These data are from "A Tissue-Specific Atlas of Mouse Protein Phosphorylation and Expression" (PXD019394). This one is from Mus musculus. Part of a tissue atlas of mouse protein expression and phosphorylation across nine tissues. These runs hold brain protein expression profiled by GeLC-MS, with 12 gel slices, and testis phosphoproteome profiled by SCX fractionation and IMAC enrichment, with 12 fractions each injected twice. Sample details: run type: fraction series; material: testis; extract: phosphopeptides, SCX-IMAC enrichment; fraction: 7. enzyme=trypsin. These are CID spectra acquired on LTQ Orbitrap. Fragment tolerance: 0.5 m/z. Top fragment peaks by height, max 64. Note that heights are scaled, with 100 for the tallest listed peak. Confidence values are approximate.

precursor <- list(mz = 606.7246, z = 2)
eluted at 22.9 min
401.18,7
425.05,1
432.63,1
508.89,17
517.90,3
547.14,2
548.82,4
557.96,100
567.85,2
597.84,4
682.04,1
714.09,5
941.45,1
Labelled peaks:
401.18  y3
547.14  b5-98
557.96  precursor-98^2
597.84  precursor-18^2
714.09  b6-98
Possible peptides:
1. SYRS[Phospho]AS[Phospho]PER 60%
2. S[Phospho]YRSAS[Phospho]PER 25%
Positional isomers that this scan does not fully resolve.